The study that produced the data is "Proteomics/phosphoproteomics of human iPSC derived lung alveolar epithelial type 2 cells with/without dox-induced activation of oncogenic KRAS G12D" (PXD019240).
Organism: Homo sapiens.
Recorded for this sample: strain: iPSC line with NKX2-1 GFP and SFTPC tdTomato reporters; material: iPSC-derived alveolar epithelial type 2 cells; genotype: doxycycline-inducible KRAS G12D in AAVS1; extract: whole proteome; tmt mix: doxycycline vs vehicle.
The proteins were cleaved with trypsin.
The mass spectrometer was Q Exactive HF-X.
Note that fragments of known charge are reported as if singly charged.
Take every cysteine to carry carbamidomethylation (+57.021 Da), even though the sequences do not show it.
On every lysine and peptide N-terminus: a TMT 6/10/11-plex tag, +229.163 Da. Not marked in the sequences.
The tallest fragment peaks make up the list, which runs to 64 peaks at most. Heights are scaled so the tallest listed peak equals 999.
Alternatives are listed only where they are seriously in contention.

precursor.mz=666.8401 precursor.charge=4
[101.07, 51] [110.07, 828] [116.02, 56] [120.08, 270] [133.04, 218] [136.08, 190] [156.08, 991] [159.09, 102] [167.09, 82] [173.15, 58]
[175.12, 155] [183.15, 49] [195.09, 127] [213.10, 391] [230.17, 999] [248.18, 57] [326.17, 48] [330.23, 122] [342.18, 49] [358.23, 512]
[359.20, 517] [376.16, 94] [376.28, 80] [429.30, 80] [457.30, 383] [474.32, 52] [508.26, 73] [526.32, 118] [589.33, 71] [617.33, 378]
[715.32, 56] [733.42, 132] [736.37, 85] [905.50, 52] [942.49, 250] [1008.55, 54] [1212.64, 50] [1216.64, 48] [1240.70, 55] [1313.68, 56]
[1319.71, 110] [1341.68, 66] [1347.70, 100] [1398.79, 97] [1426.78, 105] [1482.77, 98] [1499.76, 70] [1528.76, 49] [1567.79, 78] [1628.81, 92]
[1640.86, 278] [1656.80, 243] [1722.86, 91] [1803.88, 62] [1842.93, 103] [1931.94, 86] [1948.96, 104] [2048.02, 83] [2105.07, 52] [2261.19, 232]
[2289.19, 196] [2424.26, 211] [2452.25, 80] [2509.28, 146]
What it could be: {"QVCPLDNREWEFQKYGH": "99%"}
Error: -0.3 ppm; Species: Homo sapiens; Neutral mass: 2663.331 Da; Order taken from the database: P4-D6, N7-R8, W10-E11
Identified fragments: whole tag = 230.17, y1 = 156.08, immonium H = 110.07, b1 = 358.23, y2 = 213.10, b2 = 457.30, b3 = 617.33, immonium F = 120.08, b6 = 942.49, b11 = 1656.80, a14 = 2261.19, immonium C(cam) = 133.04, a15 = 2424.26, b14 = 2289.19, immonium Y = 136.08, b16 = 2509.28, y4 = 733.42, y2-H2O = 195.09, a1 = 330.23, immonium W = 159.09, y3 = 376.16, a11 = 1628.81, y11 = 1722.86, b13 = 1931.94, y14 = 2048.02, b15 = 2452.25, a2 = 429.30, a3 = 589.33, b9 = 1341.68, b12 = 1803.88, a9 = 1313.68, y6 = 1008.55, immonium Q = 101.07, b8 = 1212.64, int. PLD = 326.17